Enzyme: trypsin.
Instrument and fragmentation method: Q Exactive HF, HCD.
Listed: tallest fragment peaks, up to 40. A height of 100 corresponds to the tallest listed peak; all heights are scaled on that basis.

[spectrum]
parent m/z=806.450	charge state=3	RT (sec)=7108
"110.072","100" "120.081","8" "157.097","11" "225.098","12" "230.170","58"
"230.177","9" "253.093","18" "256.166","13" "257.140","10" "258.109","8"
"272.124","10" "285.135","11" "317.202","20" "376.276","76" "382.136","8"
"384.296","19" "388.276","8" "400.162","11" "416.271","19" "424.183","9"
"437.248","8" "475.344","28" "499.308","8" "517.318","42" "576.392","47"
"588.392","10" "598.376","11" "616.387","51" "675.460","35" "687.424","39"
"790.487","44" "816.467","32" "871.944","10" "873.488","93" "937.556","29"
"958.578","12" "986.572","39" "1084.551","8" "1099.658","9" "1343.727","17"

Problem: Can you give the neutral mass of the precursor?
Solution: A neutral mass of 2416.328 Da follows from (m/z − 1.00728) × 3.

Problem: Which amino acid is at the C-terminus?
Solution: It is lysine (K).

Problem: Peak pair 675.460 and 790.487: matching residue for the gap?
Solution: The interval measures 115.027 and matches aspartate (D), residue mass 115.027.

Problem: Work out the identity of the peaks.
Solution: y1 +K[TMT6plex] (376.28), y2 +V (475.34), y3 +T (576.39), y4 +V (675.46), y5 +D (790.49), y6 +F (937.56), b1 +[TMT6plex]-S (317.20), b2 +V (416.27), b3 +T (517.32), b4 +V (616.39), b5 +A (687.42), b6 +E (816.47), b7 +G (873.49), b8 +L (986.57), b9 +I (1099.66), b11 +ED (1343.73), b14(2+) +HFD (871.94), b3-H2O (499.31), b4-H2O (598.38), a2 (388.28), a4 (588.39), a8 (958.58), DH-CO internal (225.10), DH internal (253.09), HF-CO internal (257.14), AEG internal (258.11), HF internal (285.14), EDH internal (382.14), DHF internal (400.16), imm H (110.07), imm F (120.08), cleaved tag (230.17)

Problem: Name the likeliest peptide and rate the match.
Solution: [TMT6plex]-SVTVAEGLIEDHFDVTVK[TMT6plex] (0.99)

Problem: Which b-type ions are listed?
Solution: b1, b2, b3, b4, b5, b6, b7, b8, b9, b11 and b14.

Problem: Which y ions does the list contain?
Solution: y1, y2, y3, y4, y5 and y6.

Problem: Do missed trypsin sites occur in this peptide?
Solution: None were missed.